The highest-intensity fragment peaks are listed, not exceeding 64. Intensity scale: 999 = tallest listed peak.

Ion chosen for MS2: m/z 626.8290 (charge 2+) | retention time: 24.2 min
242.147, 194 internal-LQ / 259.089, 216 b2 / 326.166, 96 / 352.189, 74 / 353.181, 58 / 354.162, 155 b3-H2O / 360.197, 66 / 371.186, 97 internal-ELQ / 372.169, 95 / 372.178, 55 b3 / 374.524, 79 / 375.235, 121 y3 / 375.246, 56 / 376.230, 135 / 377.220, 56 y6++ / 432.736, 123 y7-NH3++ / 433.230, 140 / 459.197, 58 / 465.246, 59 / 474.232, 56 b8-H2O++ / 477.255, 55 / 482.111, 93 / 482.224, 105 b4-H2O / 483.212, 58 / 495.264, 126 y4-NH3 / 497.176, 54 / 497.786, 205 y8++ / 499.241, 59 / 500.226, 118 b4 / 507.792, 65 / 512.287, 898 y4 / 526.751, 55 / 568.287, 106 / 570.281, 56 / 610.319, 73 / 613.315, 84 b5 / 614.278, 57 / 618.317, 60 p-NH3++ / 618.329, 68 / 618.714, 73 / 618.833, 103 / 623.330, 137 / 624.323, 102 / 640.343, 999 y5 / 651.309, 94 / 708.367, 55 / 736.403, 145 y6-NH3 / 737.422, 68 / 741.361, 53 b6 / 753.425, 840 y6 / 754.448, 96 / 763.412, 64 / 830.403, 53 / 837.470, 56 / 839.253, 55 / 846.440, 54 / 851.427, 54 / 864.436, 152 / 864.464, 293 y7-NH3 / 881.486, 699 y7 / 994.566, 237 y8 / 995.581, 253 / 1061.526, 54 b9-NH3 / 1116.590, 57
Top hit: EELQLQHSLR (99%)
Elemental formula: C53H89N17O18
Mass error: -10.9 ppm
Share of listed intensity explained: 65%
Cleavages seen: 6 of 9
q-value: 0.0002
Measured neutral mass: 1251.643 Da
Specificity: one end was not made by the enzyme
Stretches of unproven order: S8-R10

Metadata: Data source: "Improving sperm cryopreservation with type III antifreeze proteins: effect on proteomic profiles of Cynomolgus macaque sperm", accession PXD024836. The sample: organism: Macaca fascicularis; material: sperm. The proteins underwent trypsin digestion. The instrument in this experiment was timsTOF Pro.